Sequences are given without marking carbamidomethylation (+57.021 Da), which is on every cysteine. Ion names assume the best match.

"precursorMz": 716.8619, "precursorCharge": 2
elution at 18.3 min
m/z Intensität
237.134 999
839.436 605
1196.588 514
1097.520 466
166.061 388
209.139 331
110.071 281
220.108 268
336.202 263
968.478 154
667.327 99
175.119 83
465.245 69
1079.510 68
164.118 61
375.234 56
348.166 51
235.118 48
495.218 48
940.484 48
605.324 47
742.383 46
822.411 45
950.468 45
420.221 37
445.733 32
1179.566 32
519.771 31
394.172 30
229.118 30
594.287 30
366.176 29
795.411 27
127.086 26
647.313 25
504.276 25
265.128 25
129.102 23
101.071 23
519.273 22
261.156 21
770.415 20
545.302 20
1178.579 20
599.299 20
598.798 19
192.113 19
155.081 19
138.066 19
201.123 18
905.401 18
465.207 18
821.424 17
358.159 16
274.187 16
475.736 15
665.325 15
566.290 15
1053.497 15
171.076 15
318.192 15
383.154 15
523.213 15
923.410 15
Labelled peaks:
* 175.119 = y1 +R
* 274.187 = y2 +V
* 375.234 = y3 +T
* 504.276 = y4 +E
* 605.324 = y5 +T
* 742.383 = y6 +H
* 839.436 = y7 +P
* 420.221 = y7^2
* 968.478 = y8 +E
* 1097.520 = y9 +E
* 1196.588 = y10 +V
* 598.798 = y10^2
* 667.327 = y11^2 +H
* 237.134 = b2 +VH
* 336.202 = b3 +V
* 465.245 = b4 +E
* 594.287 = b5 +E
* 821.424 = y7-18
* 822.411 = y7-17
* 950.468 = y8-18
* 475.736 = y8-18^2
* 1079.510 = y9-18
* 1178.579 = y10-18
* 1179.566 = y10-17
* 318.192 = b3-18
* 209.139 = a2
* 566.290 = a5
* 201.123 = internal-TV
* 229.118 = internal-VE
* 235.118 = internal-PH
* 348.166 = internal-HVE-18
* 358.159 = internal-VEE
* 366.176 = internal-HVE
* 465.207 = internal-EPHT
* 495.218 = internal-HVEE
* 665.325 = internal-PHTETV
* 110.071 = immonium H
* 599.299 = y10^2 M+1
Leading candidate: VHVEEPHTETVR, 99%
Molecular formula: C61H97N19O21 | Calculated monoisotopic mass: 1431.7106 Da | Mass error: -1.0 ppm | Explained intensity: 79% | Species: Homo sapiens | Neutral mass: 1431.709 Da | Residues the ladder does not order: none

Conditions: Sample origin: Homo sapiens. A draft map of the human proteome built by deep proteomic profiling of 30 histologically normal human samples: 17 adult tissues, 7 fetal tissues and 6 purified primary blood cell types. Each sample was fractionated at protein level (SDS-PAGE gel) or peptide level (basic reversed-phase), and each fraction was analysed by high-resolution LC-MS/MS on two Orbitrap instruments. Sample conditions: clinical group: histologically normal; time: adult; material: esophagus; extract: SDS-PAGE gel protein fractionation; method: gel fractionation, LTQ Orbitrap Velos; fraction: 21. Fragmentation = HCD.